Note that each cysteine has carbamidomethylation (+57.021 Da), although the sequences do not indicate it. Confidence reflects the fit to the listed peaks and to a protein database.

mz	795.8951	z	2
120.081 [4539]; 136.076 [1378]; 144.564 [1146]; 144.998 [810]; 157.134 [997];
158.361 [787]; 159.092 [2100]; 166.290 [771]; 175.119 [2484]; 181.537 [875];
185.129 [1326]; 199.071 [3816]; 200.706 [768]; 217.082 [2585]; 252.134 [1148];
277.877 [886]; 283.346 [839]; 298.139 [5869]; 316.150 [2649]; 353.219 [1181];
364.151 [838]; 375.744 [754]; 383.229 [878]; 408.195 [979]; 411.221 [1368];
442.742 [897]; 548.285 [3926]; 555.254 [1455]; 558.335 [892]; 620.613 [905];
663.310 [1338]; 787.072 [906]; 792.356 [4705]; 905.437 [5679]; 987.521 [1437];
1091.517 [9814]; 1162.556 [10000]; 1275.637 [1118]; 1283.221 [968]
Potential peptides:
  ESVIAWIEDMLER (99%)
Explained intensity: 70%
Bond coverage: 9 of 12
From protein: Methylthioribose-1-phosphate isomerase (MRI1, A0A8P4GBC9)
Protein's organism: Dicentrarchus labrax
Residues whose order the peaks leave open: E1-S2, M10-E12
Peak identities: 157.134: int. IA-CO, 159.092: immonium W, 175.119: y1, 185.129: int. IA, 199.071: b2-H2O, 217.082: b2, 298.139: b3-H2O, 316.150: b3, 411.221: b4-H2O, 548.285: y4, 663.310: y5, 792.356: y6, 905.437: y7, 1091.517: y8, 1162.556: y9, 1275.637: y10

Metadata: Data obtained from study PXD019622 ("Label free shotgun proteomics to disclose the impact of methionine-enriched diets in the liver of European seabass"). The sample is from Dicentrarchus labrax. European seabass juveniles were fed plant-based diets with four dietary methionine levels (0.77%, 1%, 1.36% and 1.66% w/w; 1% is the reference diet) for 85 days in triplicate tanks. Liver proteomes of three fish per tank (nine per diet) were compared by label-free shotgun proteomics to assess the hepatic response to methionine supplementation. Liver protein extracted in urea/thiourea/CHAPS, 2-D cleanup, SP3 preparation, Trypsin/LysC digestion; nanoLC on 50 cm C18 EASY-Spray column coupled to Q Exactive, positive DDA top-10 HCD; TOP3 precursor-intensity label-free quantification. Sample conditions: material: liver; time: 85 days of feeding. The protease used was trypsin. MS/MS acquired on Q Exactive.